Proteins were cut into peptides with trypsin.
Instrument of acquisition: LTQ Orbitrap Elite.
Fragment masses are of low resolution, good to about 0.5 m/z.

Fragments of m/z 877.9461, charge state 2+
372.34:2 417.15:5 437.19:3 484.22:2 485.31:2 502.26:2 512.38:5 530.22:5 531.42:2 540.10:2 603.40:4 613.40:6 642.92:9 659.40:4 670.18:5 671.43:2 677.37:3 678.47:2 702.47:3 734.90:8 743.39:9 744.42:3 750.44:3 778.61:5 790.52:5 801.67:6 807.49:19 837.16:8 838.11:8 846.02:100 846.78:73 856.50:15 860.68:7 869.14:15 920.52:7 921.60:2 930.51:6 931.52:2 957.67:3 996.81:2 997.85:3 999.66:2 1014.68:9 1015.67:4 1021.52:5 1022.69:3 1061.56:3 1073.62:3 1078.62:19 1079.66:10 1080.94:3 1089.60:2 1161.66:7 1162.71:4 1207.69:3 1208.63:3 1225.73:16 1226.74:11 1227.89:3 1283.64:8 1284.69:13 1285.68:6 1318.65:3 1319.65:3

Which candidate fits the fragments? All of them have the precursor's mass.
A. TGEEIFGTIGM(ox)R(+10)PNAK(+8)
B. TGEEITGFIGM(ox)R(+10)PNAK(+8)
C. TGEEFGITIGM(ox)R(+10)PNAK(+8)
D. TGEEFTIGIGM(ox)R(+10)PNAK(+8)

A, which is TGEEIFGTIGM(ox)R(+10)PNAK(+8).

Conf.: high, 99%
Peak labels: b4 (417.15); y4 (437.19); a5 (502.26); b5-H2O (512.38); b5 (530.22); b5+i (531.42); y5 (603.40); y11²⁺ (613.40); b6-H2O (659.40); b6 (677.37); y6 (750.44); y7 (807.49); precursor-H2O²⁺ (869.14); b9-H2O (930.51); b9-H2O+i (931.52); y9 (1021.52); y9+i (1022.69); y10-NH3 (1061.56); y10 (1078.62); y10+i (1079.66); y11-H2O (1207.69); y11 (1225.73); y11+i (1226.74); b12 (1318.65); b12+i (1319.65)